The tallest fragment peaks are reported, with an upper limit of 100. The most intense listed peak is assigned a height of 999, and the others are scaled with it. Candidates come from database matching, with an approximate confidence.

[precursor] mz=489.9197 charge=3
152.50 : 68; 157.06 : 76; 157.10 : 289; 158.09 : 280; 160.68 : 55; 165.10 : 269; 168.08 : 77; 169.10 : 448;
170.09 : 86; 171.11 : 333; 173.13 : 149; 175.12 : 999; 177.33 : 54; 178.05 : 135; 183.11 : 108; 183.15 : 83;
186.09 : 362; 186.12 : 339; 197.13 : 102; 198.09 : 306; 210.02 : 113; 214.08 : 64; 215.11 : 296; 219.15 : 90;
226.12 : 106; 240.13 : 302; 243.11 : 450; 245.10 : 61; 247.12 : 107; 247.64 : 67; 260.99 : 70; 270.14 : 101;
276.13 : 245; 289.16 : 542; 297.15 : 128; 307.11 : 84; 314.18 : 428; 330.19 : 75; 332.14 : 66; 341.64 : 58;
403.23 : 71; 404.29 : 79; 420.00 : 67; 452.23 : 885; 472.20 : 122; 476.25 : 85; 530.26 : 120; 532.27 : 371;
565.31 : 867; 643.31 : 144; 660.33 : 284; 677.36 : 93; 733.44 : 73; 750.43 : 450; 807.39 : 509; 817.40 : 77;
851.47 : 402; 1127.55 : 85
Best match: GGAGVGSMTK[Carbamidomethyl]IYGGR, 90%
Mods: carbamidomethylation on K10
Molecular formula: C61H102N20O20S
Monoisotopic mass: 1466.7300 Da
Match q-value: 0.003
From protein: Small ribosomal subunit protein eS19 (Rps19, Q9CZX8)
Organism: Mus musculus
Neutral mass: 1466.737 Da
Labelled peaks:
157.10 → internal GV
158.09 → a3
168.08 → b3-H2O
175.12 → y1
186.09 → b3
215.11 → y2-NH3
243.11 → b4
289.16 → y3
452.23 → y4
565.31 → y5
677.36 → y13^2
750.43 → y6
851.47 → y7

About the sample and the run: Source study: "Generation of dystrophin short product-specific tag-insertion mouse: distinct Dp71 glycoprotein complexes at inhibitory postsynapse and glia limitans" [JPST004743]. The biological material was derived from Mus musculus. Digested with trypsin. Instrument = Q Exactive; fragmentation = HCD.